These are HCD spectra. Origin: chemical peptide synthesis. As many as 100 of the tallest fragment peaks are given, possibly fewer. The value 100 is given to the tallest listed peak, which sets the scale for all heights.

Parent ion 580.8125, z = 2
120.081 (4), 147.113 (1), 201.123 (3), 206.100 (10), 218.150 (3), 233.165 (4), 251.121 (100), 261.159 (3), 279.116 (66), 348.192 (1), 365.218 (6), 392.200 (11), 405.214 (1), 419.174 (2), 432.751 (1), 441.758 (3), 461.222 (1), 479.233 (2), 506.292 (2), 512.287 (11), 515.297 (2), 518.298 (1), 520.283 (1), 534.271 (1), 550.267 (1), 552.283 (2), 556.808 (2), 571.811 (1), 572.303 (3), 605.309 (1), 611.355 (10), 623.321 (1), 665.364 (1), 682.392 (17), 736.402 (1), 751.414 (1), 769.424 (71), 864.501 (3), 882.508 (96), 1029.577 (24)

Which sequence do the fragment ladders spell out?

The precursor sits at m/z 580.8125 with charge 2+, so the neutral mass is 1159.610 Da.

Here is the y series, read from the C-terminus and starting from water plus a proton (19.018):
y1 147.113: +128.095 = K
y2 218.150: +71.037 = A
y3 365.218: +147.068 = F
y4 512.287: +147.069 = F
y5 611.355: +99.068 = V
y6 682.392: +71.037 = A
y7 769.424: +87.032 = S
y8 882.508: +113.084 = L/I
y9 1029.577: +147.069 = F
What is left from the last y ion to MH+: 131.04 = M

b series (read from the N-terminus; start 1.007, a proton):
b2 279.116: +278.109 = a mass that would fit D + Y, or F + M
b3 392.200: +113.084 = L/I
b4 479.233: +87.033 = S
b5 550.267: +71.034 = A

Answer: the peptide is MFLSAVFFAK, with calculated mass 1159.610 Da. The steps do not tell L from I, so the letters chosen there are not shown by the ladders.

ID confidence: almost certain
Interpreted peaks: 120.081 is Imm-F; 147.113 is y1; 201.123 is y2-NH3; 218.150 is y2; 233.165 is internal-FL-CO; 251.121 is a2; 261.159 is internal-FL; 279.116 is b2; 348.192 is y3-NH3; 365.218 is y3; 392.200 is b3; 405.214 is internal-SAVF; 432.751 is y8-H2O++; 441.758 is y8++; 461.222 is b4-H2O; 479.233 is b4; 506.292 is y9-H2O++; 512.287 is y4; 515.297 is y9++; 550.267 is b5; 571.811 is p-H2O++; 572.303 is p-NH3++; 611.355 is y5; 665.364 is y6-NH3; 682.392 is y6; 751.414 is y7-H2O; 769.424 is y7; 864.501 is y8-H2O; 882.508 is y8; 1029.577 is y9